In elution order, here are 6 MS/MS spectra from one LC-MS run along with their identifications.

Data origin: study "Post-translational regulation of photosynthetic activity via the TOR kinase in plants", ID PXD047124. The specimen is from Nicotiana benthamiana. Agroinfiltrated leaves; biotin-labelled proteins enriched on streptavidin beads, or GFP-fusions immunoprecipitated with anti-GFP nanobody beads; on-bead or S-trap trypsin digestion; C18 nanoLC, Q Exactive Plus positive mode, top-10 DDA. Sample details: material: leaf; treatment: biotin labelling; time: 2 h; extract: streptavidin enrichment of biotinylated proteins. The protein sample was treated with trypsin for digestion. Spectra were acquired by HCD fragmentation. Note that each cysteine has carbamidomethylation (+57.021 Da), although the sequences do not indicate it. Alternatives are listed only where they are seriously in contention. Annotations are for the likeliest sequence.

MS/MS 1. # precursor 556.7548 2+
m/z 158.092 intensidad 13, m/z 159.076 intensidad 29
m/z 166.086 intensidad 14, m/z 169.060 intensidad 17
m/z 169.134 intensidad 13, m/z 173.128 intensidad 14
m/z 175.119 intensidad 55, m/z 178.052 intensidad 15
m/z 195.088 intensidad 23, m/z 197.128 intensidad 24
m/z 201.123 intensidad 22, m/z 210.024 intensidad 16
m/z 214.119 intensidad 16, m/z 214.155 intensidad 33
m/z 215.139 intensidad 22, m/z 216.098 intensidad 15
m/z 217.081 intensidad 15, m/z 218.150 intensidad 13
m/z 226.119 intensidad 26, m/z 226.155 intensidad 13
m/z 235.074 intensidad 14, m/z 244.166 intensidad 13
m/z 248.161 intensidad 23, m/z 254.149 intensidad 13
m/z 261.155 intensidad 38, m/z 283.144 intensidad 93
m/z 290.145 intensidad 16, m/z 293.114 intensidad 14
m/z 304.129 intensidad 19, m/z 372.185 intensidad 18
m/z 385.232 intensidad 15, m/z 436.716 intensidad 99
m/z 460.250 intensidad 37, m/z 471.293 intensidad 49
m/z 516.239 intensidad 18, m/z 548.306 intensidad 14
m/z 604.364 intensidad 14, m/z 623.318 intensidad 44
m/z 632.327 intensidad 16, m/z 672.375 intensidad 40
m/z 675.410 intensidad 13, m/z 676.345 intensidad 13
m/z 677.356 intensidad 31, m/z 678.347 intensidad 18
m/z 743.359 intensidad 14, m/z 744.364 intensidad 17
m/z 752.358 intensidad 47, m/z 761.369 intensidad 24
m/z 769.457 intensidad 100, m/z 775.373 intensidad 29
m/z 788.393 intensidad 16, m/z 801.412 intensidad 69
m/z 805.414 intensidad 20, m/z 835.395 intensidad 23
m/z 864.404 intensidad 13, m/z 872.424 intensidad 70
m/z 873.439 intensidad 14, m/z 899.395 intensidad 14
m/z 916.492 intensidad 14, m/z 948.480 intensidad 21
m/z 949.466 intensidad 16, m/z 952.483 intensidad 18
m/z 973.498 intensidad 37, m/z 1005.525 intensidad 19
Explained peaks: y1 +R at 175.12; y2 +D at 290.15; y4 +GL at 460.25; y5 +Y at 623.32; y6 +E at 752.36; y7 +M[Oxidation] at 899.40; b2 +VN at 214.12; y1-NH3 at 158.09; y7-CH4SO at 835.40
Proposed sequence: VNM[Oxidation]EYGLDR [0.90]
Precursor error: -1.6 ppm

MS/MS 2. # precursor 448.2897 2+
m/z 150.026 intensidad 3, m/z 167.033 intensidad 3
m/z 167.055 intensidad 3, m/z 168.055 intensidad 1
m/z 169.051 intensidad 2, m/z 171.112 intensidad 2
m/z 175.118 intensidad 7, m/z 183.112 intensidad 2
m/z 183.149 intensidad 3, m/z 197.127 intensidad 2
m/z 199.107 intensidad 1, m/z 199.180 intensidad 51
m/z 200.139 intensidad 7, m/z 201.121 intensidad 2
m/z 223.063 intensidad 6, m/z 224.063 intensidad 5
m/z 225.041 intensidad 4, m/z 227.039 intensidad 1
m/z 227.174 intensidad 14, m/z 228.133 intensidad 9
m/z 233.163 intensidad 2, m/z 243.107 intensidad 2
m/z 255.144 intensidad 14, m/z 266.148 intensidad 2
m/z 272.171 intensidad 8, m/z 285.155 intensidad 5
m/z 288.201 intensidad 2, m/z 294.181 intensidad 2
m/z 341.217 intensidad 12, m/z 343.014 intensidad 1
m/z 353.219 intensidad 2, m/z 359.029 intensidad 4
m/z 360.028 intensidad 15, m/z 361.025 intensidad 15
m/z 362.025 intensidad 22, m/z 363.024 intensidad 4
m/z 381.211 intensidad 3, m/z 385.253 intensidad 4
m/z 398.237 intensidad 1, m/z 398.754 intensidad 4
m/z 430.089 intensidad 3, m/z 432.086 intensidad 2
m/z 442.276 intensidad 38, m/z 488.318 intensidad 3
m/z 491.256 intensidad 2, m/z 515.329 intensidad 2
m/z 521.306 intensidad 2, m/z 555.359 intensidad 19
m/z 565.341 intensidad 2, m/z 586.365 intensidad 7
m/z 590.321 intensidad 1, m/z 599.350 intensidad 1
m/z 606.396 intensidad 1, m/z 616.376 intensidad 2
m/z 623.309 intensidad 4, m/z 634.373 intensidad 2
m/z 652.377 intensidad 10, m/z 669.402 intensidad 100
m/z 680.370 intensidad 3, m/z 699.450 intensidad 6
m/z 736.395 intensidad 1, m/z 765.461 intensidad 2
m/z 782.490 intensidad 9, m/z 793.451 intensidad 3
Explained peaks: y1 +R at 175.12; y2 +P at 272.17; y3 +L at 385.25; y4 +G at 442.28; y5 +L at 555.36; y6 +N at 669.40; y7 +I at 782.49; b2 +LI at 227.17; b3 +N at 341.22; y2-NH3 at 255.14; y6-NH3 at 652.38; y7-NH3 at 765.46; b6-H2O at 606.40; a2 at 199.18; internal-LG at 171.11; internal-IN-CO at 200.14; internal-IN at 228.13; internal-NLG at 285.16; internal-INLG at 398.24
Proposed sequence: LINLGLPR [0.99]
Precursor error: -0.3 ppm

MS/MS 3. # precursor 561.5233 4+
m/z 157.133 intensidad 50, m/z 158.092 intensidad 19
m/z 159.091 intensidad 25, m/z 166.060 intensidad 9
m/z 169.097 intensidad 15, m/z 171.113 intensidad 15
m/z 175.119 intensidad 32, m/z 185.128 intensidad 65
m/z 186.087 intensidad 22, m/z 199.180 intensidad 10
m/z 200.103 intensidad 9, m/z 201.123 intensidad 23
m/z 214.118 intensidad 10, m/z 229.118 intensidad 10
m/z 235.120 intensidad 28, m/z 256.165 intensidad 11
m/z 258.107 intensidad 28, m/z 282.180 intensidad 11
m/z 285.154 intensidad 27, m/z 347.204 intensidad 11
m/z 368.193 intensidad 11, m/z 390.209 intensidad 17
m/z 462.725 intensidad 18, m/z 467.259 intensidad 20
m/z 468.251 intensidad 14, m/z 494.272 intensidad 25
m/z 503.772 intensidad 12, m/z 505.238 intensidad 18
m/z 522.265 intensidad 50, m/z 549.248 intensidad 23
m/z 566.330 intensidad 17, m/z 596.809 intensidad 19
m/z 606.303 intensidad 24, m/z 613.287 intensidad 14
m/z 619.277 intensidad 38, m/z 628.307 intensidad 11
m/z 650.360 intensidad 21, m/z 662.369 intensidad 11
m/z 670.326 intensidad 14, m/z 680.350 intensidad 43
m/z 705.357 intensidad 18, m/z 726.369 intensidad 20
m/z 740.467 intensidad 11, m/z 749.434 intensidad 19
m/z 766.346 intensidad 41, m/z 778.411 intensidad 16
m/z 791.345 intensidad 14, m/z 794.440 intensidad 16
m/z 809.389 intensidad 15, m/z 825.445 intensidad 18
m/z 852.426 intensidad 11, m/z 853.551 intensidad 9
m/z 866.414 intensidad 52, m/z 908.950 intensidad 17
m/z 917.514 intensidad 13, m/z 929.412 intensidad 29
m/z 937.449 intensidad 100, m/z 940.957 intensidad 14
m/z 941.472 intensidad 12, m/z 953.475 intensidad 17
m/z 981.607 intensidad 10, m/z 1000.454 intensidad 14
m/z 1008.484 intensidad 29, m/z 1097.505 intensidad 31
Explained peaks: y1 +R at 175.12; y4 +PYS at 522.27; y5 +K at 650.36; y6 +V at 749.43; y7++ +W at 468.25; y8++ +A at 503.77; y10++ +AD at 596.81; y11++ +M[Oxidation] at 670.33; y16++ at 940.96; b8 at 791.35; b12++ at 619.28; y1-NH3 at 158.09; y4-NH3 at 505.24; y7-H2O at 917.51; y16-CH4SO++ at 908.95; internal-ADA at 258.11; immonium W at 159.09
Proposed sequence: GAPHPPSM[Oxidation]LM[Oxidation]ADAWVKPYSR [0.99]
Precursor error: -1.0 ppm

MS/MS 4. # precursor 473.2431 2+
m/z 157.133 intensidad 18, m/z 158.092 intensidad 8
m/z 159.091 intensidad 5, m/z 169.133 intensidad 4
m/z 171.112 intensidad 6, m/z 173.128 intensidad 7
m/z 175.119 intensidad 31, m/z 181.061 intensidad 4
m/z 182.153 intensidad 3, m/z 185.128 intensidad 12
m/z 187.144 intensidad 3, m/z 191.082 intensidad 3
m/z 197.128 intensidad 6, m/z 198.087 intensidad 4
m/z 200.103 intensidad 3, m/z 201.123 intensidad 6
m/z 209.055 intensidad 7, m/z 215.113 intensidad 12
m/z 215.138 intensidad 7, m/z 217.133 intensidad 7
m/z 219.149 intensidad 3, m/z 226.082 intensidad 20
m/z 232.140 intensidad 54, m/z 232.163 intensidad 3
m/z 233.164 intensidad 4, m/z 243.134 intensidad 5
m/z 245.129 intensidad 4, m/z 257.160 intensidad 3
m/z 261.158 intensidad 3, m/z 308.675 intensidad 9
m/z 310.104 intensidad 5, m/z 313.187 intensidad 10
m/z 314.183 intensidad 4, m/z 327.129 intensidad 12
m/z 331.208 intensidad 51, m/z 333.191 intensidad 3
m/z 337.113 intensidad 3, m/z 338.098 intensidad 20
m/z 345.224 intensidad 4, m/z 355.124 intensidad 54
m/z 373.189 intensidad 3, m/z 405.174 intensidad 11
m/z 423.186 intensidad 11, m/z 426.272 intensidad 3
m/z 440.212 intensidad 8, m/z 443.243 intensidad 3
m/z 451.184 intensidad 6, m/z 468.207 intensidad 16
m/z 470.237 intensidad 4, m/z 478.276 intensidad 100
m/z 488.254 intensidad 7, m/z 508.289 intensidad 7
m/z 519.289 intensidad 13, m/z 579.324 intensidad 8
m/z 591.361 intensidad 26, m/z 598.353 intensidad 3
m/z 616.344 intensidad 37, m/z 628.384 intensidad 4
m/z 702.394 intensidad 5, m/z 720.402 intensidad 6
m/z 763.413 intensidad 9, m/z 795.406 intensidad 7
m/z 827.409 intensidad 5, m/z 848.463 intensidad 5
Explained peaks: y1 +R at 175.12; y2 +G at 232.14; y3 +V at 331.21; y4 +F at 478.28; y5 +L at 591.36; y6 +E at 720.40; b2 +[Gln->pyro-Glu]-QN at 226.08; b3 +E at 355.12; b4 +L at 468.21; y1-NH3 at 158.09; y2-NH3 at 215.11; y3-NH3 at 314.18; y6-H2O at 702.39; b2-NH3 at 209.06; b3-H2O at 337.11; b3-NH3 at 338.10; b4-NH3 at 451.18; a2 at 198.09; a3 at 327.13; a4 at 440.21; internal-EL-CO at 215.14; internal-LF-CO at 233.16; internal-EL at 243.13; internal-LF at 261.16
Proposed sequence: [Gln->pyro-Glu]-QNELFVGR [0.99]
Precursor error: +0.1 ppm

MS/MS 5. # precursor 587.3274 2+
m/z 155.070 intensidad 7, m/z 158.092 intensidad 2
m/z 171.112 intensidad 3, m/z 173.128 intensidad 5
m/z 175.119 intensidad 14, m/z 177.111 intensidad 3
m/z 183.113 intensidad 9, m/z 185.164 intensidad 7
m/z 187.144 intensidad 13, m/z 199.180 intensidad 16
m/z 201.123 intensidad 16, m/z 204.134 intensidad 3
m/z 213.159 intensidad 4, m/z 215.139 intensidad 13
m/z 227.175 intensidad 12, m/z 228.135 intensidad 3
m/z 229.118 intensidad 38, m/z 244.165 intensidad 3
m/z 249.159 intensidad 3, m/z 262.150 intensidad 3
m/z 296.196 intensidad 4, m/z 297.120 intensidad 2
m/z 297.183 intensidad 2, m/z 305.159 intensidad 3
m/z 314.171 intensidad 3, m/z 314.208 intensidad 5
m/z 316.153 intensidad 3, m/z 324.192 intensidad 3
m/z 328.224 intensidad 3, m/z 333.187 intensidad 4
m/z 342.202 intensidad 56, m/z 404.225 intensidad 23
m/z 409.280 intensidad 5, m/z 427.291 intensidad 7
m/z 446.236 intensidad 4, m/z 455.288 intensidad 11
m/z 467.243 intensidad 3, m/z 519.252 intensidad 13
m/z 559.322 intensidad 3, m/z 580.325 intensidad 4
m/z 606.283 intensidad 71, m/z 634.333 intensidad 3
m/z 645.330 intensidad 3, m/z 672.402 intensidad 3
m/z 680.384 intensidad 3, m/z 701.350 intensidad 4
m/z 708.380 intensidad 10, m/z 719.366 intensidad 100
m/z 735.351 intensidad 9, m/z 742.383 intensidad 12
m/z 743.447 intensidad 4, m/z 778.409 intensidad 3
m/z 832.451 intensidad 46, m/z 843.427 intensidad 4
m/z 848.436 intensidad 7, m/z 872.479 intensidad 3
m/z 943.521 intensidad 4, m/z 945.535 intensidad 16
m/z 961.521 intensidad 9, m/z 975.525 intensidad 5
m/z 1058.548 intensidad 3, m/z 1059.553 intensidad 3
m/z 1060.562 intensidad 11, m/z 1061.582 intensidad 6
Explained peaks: y1 +R at 175.12; y2 +S at 262.15; y3 +A at 333.19; y4 +A at 404.23; y5 +D at 519.25; y6 +S at 606.28; y7 +L at 719.37; y8 +L at 832.45; y9 +L at 945.54; y10 +D at 1060.56; b2 +LD at 229.12; b3 +L at 342.20; b4 +L at 455.29; y1-NH3 at 158.09; y7-H2O at 701.35; b3-H2O at 324.19; a2 at 201.12; a3 at 314.21; a4 at 427.29; internal-LL-CO at 199.18; internal-LL at 227.18
Proposed sequence: LDLLLSDAASR [0.99]
Precursor error: +0.1 ppm
Probably mixed in: RFYLQPLTPAEAAQR (3+, m/z 587.65): b4 at 580.33; y6 at 645.33; b5 at 708.38; y7 at 742.38; y8 at 843.43

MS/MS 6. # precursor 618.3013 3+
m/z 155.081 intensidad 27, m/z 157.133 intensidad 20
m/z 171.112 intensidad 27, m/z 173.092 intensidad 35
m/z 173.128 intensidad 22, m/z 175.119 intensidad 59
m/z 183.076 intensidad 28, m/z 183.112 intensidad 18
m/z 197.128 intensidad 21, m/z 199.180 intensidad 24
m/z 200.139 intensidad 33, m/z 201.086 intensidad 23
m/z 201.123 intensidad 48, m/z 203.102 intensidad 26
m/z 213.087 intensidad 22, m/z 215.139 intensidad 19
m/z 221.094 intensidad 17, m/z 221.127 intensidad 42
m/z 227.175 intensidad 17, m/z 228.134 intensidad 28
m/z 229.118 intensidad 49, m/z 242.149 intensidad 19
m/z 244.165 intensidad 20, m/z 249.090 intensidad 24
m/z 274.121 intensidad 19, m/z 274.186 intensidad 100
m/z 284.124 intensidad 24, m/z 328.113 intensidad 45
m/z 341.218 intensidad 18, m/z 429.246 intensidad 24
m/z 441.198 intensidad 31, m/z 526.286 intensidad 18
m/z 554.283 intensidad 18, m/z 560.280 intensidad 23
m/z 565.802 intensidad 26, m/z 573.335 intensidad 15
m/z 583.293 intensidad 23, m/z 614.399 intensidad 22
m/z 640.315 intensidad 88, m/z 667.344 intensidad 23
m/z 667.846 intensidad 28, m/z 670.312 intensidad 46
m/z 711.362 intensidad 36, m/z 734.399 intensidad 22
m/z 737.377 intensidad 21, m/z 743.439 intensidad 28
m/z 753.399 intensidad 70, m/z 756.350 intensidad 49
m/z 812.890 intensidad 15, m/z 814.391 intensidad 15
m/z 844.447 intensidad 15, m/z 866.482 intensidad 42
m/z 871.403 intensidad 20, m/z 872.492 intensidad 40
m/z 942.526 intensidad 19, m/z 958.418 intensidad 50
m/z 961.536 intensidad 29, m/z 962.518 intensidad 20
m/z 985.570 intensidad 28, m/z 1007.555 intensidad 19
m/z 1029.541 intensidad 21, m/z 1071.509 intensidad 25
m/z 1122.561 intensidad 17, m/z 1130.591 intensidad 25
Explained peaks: y6 at 670.31; y8 +SN at 871.40; y9 +S at 958.42; y10 +L at 1071.51; y14++ at 756.35; y15++ +L at 812.89; b2 +LD at 229.12; b5 +LPD at 554.28; a2 at 201.12; a5 at 526.29
Proposed sequence: LDLPDDLLSSNPSDHSK [0.90]
Precursor error: -1.6 ppm
Probably mixed in: EATESGFTYLLGHGDVR (3+, m/z 617.97): y1 at 175.12; b2 at 201.09; y2 at 274.19; y5 at 583.29; y6 at 640.32; y7 at 753.40; y8 at 866.48; y9 at 1029.54; y10 at 1130.59